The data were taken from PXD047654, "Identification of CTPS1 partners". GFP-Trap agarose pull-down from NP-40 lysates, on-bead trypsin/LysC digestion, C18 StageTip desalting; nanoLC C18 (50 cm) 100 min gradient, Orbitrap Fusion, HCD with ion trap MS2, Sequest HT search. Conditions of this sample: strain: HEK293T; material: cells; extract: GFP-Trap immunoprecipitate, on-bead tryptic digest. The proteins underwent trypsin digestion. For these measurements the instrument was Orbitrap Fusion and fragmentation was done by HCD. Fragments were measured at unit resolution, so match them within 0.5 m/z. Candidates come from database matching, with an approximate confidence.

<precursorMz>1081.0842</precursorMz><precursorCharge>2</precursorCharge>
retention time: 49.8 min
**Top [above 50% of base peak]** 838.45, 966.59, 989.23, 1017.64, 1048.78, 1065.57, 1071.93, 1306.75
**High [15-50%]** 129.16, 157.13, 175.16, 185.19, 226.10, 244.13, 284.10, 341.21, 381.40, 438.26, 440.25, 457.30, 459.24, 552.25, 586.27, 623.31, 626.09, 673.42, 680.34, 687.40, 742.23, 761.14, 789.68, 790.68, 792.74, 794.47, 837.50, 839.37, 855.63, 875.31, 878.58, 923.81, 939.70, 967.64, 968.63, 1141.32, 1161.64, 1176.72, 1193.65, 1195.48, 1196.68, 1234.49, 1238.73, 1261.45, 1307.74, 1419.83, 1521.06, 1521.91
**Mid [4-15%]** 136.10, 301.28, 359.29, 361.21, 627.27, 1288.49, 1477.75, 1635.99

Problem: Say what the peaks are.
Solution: 381.40 y3+ | 438.26 y4+ | 552.25 y5+ | 680.34 y7+ | 838.45 y9+ | 966.59 y10+ | 1065.57 y11+ | 1193.65 y12+ | 1306.75 y13+ | 1419.83 y14+ | 1635.99 y16+ | 939.70 y18++ | 989.23 y19++ | 185.19 b2+ | 284.10 b3+ | 855.63 b8+ | 129.16 y1-H2O+ | 1176.72 y12-NH3+ | 837.50 b8-H2O+ | 157.13 a2+ | 623.31 y6+ or b6-H2O+ | 761.14 y15++ or b15-H2O++ | 1071.93 precursor-H2O++ | 839.37 y9+ isotope | 967.64 y10+ isotope | 1307.74 y13+ isotope

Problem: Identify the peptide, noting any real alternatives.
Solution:
1. ALVQNDTLLQVKGTGANGSFK - secure, 99%

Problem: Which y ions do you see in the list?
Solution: y3, y4, y5, y7, y9, y10, y11, y12, y13, y14, y16, y18 and y19.

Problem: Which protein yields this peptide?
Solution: Histone H1.10 (H1-10, Q92522), residues 95 to 115.

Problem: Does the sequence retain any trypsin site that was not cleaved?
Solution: No cut occurred after K12, so the count is 1.

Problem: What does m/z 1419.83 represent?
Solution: The annotation at m/z 1419.83 is y14+, which stands for the last 14 residues (LLQVKGTGANGSFK), charge 1+.